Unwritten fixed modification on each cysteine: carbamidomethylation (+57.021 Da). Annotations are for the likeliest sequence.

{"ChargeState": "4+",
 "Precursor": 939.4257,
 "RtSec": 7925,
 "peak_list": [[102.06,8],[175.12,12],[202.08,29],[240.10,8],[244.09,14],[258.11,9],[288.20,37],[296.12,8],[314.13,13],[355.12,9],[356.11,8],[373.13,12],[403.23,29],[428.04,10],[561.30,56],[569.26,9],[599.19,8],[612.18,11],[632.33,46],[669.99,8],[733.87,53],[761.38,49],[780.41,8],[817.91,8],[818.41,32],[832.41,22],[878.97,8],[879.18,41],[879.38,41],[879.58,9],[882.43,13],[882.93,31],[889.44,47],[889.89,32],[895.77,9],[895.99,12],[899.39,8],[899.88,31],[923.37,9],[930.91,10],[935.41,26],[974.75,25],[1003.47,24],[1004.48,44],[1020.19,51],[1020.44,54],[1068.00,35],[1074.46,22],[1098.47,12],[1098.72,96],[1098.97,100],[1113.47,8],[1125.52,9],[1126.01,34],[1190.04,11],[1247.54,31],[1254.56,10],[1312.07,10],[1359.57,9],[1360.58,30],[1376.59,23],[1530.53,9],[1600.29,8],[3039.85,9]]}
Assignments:
mz,ion
102.06,Imm-E
175.12,y1
240.10,internal GAE-H2O
258.11,internal GAE
288.20,y2
355.12,internal ENE-H2O
373.13,internal ENE
403.23,y3
561.30,y5
632.33,y6
733.87,b14²⁺
761.38,y7
817.91,b16²⁺
882.43,b17²⁺
889.44,y9
1003.47,y10
1068.00,b20²⁺
1125.52,b21²⁺
1190.04,b22²⁺
1247.54,y12
1254.56,b23²⁺
1312.07,b24²⁺
1359.57,y13-NH3
1376.59,y13
Proposed peptide: AELKTAMSTPHVAEPAENEQDEQ[Deamidated]DENGAEASADLR (confidence 0.50); else AELKTAMSTPHVAEPAENEQDEQDENGAEASADLR selected as M+1 (confidence 0.35)
From protein: Moesin (MSN, P26038)
Measured neutral mass: 3753.674 Da

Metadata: The sample derives from Homo sapiens. Recorded for this sample: material: cells; strain: 143B.TK- and its rho0 derivative (mixed); method: SILAC labelling, Q Exactive; silac mix: rho0 cells versus parental 143B.TK- cells; fraction: pH 3. Enzymatic digestion was performed using trypsin. Ion dissociation was performed by HCD.